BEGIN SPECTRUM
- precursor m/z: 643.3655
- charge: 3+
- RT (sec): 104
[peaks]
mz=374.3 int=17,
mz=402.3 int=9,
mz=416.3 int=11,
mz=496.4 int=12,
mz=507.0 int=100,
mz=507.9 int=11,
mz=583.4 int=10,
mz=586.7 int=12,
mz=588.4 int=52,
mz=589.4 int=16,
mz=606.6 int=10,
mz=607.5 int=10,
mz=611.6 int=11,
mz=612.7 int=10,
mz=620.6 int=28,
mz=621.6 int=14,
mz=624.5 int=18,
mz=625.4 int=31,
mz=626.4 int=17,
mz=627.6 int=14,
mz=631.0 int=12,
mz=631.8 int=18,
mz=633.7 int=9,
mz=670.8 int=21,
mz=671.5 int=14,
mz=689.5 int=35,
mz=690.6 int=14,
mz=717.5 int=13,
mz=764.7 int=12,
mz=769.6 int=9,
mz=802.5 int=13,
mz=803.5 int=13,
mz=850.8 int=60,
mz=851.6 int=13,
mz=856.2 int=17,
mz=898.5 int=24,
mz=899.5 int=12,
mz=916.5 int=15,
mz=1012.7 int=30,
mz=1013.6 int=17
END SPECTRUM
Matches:
1. DITATVDSIPLITGSILAK (near certain, 99%)
Formula: C86H150N20O29
Explained intensity: 51%
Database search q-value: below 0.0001
Identified fragments:
507.0  y10++
588.4  y6
589.4  y6 13C
611.6  b12-H2O++
620.6  b12++
689.5  y7
690.6  y7 13C
764.7  y15++
802.5  y8
850.8  y17++
856.2  b17++
916.5  b9
1012.7  y10

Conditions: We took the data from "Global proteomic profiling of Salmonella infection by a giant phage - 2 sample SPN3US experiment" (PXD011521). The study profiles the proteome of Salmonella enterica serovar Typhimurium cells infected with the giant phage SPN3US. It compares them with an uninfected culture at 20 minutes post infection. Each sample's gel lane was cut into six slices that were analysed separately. Enzyme: trypsin. Instrument = LTQ Orbitrap Velos. Fragments were measured at unit resolution, so match them within 0.5 m/z.